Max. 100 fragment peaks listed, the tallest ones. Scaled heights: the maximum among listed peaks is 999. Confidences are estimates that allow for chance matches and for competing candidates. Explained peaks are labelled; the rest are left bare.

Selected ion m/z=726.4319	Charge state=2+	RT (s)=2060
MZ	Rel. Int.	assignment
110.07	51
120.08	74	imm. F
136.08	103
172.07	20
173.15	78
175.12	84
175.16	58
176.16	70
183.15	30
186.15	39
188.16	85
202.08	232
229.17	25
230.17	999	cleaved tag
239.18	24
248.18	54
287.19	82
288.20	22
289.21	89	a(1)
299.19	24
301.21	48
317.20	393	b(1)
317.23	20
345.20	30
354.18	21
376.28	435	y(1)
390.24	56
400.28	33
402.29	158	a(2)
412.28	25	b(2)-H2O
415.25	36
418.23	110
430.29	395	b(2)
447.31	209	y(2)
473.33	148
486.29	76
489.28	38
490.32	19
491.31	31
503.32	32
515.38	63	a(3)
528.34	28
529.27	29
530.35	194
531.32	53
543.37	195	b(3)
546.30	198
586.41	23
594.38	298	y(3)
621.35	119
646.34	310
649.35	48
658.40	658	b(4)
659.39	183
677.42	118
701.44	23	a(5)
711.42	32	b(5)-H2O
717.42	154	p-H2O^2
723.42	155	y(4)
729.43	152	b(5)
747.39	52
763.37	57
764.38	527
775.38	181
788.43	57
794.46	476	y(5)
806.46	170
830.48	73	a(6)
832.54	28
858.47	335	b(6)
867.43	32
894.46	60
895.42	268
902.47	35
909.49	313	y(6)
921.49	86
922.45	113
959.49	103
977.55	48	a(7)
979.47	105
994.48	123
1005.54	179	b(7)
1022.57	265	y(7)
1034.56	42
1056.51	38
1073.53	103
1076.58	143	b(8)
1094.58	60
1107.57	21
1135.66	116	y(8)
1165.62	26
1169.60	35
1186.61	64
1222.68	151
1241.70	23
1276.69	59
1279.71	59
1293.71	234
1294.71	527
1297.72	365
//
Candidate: (tmt)-SIIDAEFAK(tmt)
Confidence: 99%
Modified residues: a TMT 6/10/11-plex tag on the N-terminus and a TMT 6/10/11-plex tag on K9; Theoretical neutral mass: 1450.8437 Da; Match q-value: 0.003; Specificity: one end was not made by the enzyme

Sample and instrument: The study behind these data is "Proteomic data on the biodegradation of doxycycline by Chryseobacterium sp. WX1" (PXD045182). The biological material was derived from Chryseobacterium sp. P567. Experimental condition: strain: WX1; material: cells; time: 24 h; medium: doxycycline degradation medium. Digestion enzyme: trypsin. Fragmentation: HCD; instrument: Orbitrap Exploris 480.